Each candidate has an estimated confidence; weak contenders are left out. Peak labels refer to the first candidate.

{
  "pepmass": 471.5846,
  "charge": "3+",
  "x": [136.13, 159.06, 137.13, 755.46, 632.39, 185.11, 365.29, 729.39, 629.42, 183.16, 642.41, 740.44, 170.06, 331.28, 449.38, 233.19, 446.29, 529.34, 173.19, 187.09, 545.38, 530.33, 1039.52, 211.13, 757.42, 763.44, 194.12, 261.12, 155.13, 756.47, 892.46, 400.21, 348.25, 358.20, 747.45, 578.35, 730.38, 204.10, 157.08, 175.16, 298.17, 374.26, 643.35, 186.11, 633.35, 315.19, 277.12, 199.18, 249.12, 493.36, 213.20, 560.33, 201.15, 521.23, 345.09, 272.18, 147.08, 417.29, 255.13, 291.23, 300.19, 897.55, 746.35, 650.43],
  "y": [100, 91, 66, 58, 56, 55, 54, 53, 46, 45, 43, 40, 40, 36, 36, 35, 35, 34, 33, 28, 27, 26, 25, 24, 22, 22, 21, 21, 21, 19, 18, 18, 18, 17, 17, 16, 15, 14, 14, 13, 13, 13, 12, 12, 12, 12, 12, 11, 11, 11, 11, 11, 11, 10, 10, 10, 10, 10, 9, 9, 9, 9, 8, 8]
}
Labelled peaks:
m/z 155.13: y1 +K(+8)
m/z 291.23: y2 +K(+8)
m/z 348.25: y3 +G
m/z 449.38: y4 +T
m/z 578.35: y5 +E
m/z 763.44: y7 +GQ
m/z 892.46: y8 +E
m/z 1039.52: y9 +F
m/z 261.12: b2 +YP
m/z 374.26: b3 +L
m/z 521.23: b4 +F
m/z 650.43: b5 +E
m/z 560.33: y5-H2O
m/z 632.39: b5-H2O
m/z 233.19: a2
m/z 136.13: immonium Y
m/z 633.35: b5-H2O iso1
Match: YPLFEGQETGK(+8)K(+8)
ID confidence: 0.99
Mods: a heavy SILAC label on K11 and a heavy SILAC label on K12
Calculated monoisotopic mass: 1411.7318 Da
Mass error: +0.1 ppm
Cleavages seen: 9 of 11
Protein: Glycine--tRNA ligase (GARS1, P41250)
Organism: Homo sapiens
Residues the ladder does not order: Y1-P2, G6-Q7

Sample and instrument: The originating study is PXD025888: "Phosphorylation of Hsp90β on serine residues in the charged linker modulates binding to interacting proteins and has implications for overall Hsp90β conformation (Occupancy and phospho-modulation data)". The origin of the sample is Homo sapiens. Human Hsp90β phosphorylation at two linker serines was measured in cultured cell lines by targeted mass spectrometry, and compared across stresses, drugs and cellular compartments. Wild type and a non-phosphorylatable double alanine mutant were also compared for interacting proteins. Measurements were performed with Orbitrap Fusion as the instrument. Expect fragment mass errors of up to 0.5 m/z.